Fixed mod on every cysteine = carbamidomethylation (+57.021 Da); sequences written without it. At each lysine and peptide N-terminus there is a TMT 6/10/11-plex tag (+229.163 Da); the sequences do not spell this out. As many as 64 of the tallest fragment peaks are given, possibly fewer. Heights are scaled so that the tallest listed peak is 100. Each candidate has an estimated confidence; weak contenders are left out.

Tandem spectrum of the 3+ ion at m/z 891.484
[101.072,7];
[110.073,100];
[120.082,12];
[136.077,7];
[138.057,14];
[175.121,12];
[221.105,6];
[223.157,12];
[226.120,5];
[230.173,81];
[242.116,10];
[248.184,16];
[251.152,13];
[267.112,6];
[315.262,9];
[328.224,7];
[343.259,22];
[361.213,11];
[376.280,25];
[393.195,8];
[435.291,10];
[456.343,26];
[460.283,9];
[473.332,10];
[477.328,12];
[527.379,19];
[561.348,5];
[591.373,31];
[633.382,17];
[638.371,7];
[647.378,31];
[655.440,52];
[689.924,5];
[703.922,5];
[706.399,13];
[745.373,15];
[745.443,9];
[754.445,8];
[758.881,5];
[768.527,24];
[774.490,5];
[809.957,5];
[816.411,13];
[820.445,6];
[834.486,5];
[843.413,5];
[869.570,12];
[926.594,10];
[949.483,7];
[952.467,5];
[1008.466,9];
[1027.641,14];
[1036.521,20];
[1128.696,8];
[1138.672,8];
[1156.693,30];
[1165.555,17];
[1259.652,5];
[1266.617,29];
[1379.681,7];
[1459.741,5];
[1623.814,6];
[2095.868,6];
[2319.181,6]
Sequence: ILAQITGTEHLTESENDNTK [firm, 99%]
Intensity explained: 74% | Bond coverage: 19 of 19 | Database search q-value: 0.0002 | Protein: PDZ and LIM domain protein 5 (Pdlim5, Q8CI51) | Position in protein: 285-304 | Neutral mass: 2671.430 Da
Ions assigned:
- 101.07: immonium Q
- 110.07: immonium H
- 223.16: internal-HL-CO
- 230.17: whole tag
- 251.15: internal-HL
- 267.11: internal-EH
- 315.26: a1
- 343.26: b1
- 376.28: y1
- 456.34: b2
- 477.33: y2
- 527.38: b3
- 591.37: y3
- 638.37: b10-H2O++
- 647.38: b10++
- 655.44: b4
- 703.92: b11++
- 706.40: y4
- 745.44: b12-H2O++
- 754.45: b12++
- 758.88: y11++
- 768.53: b5
- 809.96: b13-H2O++
- 820.45: y5
- 869.57: b6
- 926.59: b7
- 949.48: y6
- 1027.64: b8
- 1036.52: y7
- 1128.70: a9
- 1138.67: b9-H2O
- 1156.69: b9
- 1165.56: y8
- 1266.62: y9
- 1379.68: y10

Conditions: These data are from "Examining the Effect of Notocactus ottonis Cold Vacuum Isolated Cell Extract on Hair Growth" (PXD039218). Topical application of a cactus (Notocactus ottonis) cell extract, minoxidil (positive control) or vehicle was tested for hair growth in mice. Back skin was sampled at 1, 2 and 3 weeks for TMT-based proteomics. Recorded for this sample: organism: Mus musculus; material: skin; treatment: vehicle (propylene glycol, ethanol, water); time: 1 week; fraction: 4. Enzyme: trypsin. The measurements used Q Exactive as the mass spectrometer and HCD for fragmentation.